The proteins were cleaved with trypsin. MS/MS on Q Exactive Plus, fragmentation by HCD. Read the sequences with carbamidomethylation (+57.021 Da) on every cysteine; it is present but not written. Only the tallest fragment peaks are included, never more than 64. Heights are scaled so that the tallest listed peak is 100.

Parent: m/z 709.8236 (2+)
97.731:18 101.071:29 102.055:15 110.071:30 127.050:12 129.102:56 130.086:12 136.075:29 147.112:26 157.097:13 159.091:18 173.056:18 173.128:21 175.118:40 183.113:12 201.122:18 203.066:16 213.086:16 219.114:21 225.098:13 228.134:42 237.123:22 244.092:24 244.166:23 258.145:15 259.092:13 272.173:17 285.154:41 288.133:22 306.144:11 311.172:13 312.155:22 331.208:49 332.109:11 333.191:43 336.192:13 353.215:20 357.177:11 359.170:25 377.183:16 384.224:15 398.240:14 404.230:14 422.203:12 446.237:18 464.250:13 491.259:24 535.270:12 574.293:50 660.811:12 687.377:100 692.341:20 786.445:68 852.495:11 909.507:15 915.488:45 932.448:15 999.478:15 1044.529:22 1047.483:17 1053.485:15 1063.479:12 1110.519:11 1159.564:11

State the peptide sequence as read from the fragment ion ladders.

A precursor at m/z 709.8236 with charge 2+ means a neutral mass of 1417.633 Da.

y ladder, read from the C-terminal end, beginning with water plus a proton (19.018):
y1 175.118: +156.100 = R
y? 331.208: +156.090 = a gap (could be R, or G + V, in either order)
y? 446.237: +115.029 = D
y? 574.293: +128.056 = Q
y? 687.377: +113.084 = L/I
y? 786.445: +99.068 = V
y? 915.488: +129.043 = E
y? 1044.529: +129.041 = E
y? 1159.564: +115.035 = D
Last y -> MH+ (whole peptide): 259.08 = unidentified residues

Partial sequence: (259.08 Da)DEEVLQD(156.090 Da)R. Any L could be I.

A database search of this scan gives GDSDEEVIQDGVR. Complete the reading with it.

259.08 = GDS (calculated 259.080)
156.090 = GV (calculated 156.090)
The peptide's calculated mass is 1417.632 Da.

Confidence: 99%
Annotation: 175.118 [y1], 331.208 [y3], 446.237 [y4], 574.293 [y5], 687.377 [y6], 786.445 [y7], 915.488 [y8], 1044.529 [y9], 1159.564 [y10], 173.056 [b2], 332.109 [internal SDE], 357.177 [internal IQD], 101.071 [Q immonium], 102.055 [E immonium]